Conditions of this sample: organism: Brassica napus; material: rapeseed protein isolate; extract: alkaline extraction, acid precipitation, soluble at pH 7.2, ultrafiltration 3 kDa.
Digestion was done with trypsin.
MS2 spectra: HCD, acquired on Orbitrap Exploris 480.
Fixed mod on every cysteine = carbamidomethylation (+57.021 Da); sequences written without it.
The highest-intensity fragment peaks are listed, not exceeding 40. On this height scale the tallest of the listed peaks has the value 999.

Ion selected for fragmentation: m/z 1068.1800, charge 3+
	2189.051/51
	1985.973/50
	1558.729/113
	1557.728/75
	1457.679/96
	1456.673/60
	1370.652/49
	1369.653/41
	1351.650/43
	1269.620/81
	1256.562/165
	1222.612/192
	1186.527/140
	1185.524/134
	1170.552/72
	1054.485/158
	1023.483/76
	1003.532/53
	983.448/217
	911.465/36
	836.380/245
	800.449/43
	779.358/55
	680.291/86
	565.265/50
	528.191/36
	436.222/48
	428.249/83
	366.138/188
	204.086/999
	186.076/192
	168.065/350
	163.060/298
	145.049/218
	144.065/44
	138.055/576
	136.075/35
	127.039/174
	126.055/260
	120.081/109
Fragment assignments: 911.465: y7, 1222.612: y10, 1351.650: y11, 1023.483: b10, 1170.552: b11, 1269.620: b12, 1558.729: b15-H2O, 120.081: immonium F, 136.075: immonium Y
First choice: (ac)-SSSGAQLHNVFVYGSFQEPDVTYVMLER - tentative, 60%
Measured neutral mass: 3201.518 Da